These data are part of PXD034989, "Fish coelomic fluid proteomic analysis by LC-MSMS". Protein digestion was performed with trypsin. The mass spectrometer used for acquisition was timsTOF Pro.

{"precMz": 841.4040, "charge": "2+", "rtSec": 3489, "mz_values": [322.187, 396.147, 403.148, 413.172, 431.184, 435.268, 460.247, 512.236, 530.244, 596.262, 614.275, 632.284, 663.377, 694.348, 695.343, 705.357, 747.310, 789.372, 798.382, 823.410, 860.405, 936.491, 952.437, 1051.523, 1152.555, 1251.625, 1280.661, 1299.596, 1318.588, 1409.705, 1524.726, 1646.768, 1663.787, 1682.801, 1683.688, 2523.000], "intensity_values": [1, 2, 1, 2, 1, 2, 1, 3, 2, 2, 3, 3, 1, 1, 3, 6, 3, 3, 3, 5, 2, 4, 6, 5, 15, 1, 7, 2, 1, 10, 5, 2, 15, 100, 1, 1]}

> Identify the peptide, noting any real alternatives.
QSGEKTVYDDVLDGR
Conf.: very high

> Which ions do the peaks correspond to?
460.247: y4
512.236: b5-H2O
614.275: b6-NH3
705.357: y12++
789.372: y7
952.437: y8
1051.523: y9
1152.555: y10
1280.661: y11
1409.705: y12

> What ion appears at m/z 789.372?
m/z 789.372 = y7; the last 7 residues (DDVLDGR), charge 1+.

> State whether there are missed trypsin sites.
The enzyme failed to cut after K5, giving a count of 1.